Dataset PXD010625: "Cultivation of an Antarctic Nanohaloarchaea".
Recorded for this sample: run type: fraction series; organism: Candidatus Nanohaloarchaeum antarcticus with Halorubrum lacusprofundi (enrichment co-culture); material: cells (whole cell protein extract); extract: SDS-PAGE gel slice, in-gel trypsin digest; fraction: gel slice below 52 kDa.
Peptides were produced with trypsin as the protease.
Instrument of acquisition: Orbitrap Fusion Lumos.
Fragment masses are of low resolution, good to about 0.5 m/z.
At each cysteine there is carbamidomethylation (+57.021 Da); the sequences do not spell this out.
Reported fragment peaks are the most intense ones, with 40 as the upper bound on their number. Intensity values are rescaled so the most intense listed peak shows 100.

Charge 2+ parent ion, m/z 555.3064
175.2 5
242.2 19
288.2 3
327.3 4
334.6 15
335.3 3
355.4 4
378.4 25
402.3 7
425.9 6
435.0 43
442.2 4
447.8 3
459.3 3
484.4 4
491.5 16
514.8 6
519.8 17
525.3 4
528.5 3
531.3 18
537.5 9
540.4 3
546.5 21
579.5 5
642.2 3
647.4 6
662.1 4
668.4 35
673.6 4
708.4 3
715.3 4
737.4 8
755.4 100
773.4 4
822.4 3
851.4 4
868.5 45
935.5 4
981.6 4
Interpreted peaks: 175.2 [y1], 242.2 [b3], 288.2 [y2], 327.3 [a4], 334.6 [y5(2+)], 355.4 [b4], 378.4 [y6(2+)], 402.3 [y3], 435.0 [y7(2+)], 442.2 [b5], 491.5 [y8(2+)], 519.8 [y9(2+)], 531.3 [y4], 546.5 [p-H2O(2+)], 579.5 [b6], 668.4 [y5], 708.4 [b7], 737.4 [y6-H2O], 755.4 [y6], 822.4 [b8], 851.4 [y7-NH3], 868.5 [y7], 935.5 [b9], 981.6 [y8]
Sequence: AGILSHENIR, high
Modifications: none
Molecular formula: C47H80N16O15
Calculated mass: 1108.5989 Da
Error: -0.6 ppm
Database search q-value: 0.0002
Order not fixed by the main ion series: none